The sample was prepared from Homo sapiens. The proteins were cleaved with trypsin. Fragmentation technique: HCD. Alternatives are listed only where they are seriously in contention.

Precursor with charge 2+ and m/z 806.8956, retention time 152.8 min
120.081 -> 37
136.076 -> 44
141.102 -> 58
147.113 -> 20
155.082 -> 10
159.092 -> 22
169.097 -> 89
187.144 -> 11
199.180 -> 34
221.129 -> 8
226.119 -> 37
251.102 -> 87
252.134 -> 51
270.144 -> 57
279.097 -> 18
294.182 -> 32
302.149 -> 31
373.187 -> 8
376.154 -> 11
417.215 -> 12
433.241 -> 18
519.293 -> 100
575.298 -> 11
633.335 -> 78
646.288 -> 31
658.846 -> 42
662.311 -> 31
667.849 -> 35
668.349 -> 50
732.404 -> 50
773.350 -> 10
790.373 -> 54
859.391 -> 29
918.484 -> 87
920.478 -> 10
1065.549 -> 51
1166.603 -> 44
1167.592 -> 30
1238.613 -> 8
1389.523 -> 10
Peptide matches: {"N(deam)YPATFWVNPQFK": 0.99}
PTMs: deamidation on N1 | Formula: C79H105N17O20 | Calculated mass: 1611.7722 Da | Error: +2.8 ppm | From protein: Calpain-1 catalytic subunit (CAPN1, P07384) | Order not fixed by the main ion series: N1-Y2, P10-Q11
Peaks accounted for:
519.293: y4
169.097: int PA
251.102: a2
918.484: y7
633.335: y5
141.102: int PA-CO
270.144: int PAT
1065.549: y8
252.134: int PAT-H2O
732.404: y6
668.349: y11++ M+1
1166.603: y9
136.076: immonium Y
658.846: y11-H2O++
226.119: int PQ
120.081: immonium F
667.849: y11++
294.182: y2
159.092: immonium W
147.113: y1
279.097: b2
417.215: int PATF
376.154: b3
373.187: int PQF